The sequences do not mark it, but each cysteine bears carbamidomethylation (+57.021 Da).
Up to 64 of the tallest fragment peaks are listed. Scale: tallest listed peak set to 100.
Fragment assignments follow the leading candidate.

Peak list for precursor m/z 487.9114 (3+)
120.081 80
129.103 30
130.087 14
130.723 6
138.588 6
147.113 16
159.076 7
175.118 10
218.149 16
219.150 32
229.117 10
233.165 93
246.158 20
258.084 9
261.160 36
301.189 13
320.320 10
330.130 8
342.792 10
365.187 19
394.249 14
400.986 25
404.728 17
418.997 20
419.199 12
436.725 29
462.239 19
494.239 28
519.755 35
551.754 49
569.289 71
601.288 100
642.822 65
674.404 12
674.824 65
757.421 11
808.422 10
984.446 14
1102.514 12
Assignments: 147.11 (y1 +K), 218.15 (y2 +A), 365.19 (y3 +M(ox)), 757.42 (y6 +RHV), 436.73 (y7(2+) +D), 494.24 (y8(2+) +D), 551.75 (y9(2+) +N(deam)), 601.29 (y10(2+) +V), 674.82 (y11(2+) +F), 261.16 (b2 +IF), 129.10 (y1-18), 130.09 (y1-17), 301.19 (y3-64), 404.73 (y7-64(2+)), 462.24 (y8-64(2+)), 519.76 (y9-64(2+)), 569.29 (y10-64(2+)), 642.82 (y11-64(2+)), 233.17 (a2), 330.13 (internal VN(deam)D), 120.08 (imm(F))
Proposed sequence: IFVN(deam)DDRHVM(ox)AK
Match confidence: 0.99
Lower-ranked matches: none
PTMs: deamidation on N4 and oxidation on M10 | Elemental formula: C63H100N18O20S | Error: +2.8 ppm | Bonds covered: 9 of 11 | Source protein: Interleukin enhancer-binding factor 3 (ILF3, Q12906) | Residues: 6-17 | Order not shown by the fragments: R7-V9

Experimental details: Sample from Homo sapiens. Recorded for this sample: strain: HepG2; material: cell lysate; extract: biotinylated RNA probe streptavidin pull-down; fraction: gel band 03. Proteins were cut into peptides with trypsin. Acquisition was done on Orbitrap Fusion Lumos.